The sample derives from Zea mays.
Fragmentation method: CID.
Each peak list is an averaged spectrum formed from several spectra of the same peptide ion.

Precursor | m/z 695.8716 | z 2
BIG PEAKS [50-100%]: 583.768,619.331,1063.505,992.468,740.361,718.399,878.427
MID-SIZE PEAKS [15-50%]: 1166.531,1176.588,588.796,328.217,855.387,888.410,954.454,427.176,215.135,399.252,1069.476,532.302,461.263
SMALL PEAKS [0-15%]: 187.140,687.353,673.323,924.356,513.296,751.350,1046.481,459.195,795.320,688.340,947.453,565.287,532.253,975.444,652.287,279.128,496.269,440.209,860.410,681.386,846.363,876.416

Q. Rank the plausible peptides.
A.
1. TLLANC(cam)VSASNIK, probability 0.99

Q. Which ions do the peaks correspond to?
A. 187.140 [a2], 215.135 [b2], 328.217 [b3], 399.252 [b4], 459.195 [int LANC(cam)], 461.263 [y4], 496.269 [b5-NH3], 513.296 [b5], 532.253 [y10 2+], 532.302 [y5], 588.796 [y11 2+], 619.331 [y6], 673.323 [b6], 687.353 [prec-NH3 2+], 718.399 [y7], 860.410 [y8-H2O], 878.427 [y8], 975.444 [y9-NH3], 992.468 [y9], 1046.481 [y10-NH3], 1063.505 [y10], 1176.588 [y11]

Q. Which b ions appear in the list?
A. b2, b3, b4, b5 and b6.

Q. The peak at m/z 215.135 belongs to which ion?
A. Peak m/z 215.135 -> b2: the first 2 residues (TL), charge 1+.

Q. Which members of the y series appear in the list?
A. y4, y5, y6, y7, y8, y9, y10 and y11.